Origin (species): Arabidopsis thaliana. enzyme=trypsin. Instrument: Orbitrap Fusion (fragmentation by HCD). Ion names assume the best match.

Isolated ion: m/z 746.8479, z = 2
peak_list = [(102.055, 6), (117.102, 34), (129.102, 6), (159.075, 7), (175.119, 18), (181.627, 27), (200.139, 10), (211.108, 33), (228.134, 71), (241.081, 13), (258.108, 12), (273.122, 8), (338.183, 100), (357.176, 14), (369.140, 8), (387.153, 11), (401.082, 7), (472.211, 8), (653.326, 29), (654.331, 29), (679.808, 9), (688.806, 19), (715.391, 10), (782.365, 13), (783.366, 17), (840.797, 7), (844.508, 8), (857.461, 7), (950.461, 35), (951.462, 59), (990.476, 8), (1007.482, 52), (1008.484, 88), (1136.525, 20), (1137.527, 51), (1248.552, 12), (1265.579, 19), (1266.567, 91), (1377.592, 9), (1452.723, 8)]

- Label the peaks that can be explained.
  102.06 imm E | 175.12 y_1 | 200.14 a_2 | 211.11 b_2-NH3 | 228.13 b_2 | 258.11 int. QE | 338.18 y_2 | 357.18 b_3 | 369.14 int. QEE-H2O | 387.15 int. QEE | 653.33 y_5 | 688.81 y_12-NH3^2+ | 782.37 y_6 | 950.46 y_8 | 1007.48 y_9 | 1136.53 y_10 | 1248.55 y_11-NH3 | 1265.58 y_11

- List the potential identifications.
  VQEEGPAESLDYR
Estimated confidence: very strong
Alternatives: none

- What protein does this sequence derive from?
  Soluble inorganic pyrophosphatase 6, chloroplastic (PPA6, Q9LXC9), residues 67 to 79; number of other genes with the same peptide: 1.

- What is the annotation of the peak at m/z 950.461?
  Peak at m/z 950.461, assigned y_8: the last 8 residues (PAESLDYR), charge 1+.

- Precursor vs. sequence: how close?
  Taking 746.8494 as the calculated m/z, the error equals -1.9 ppm.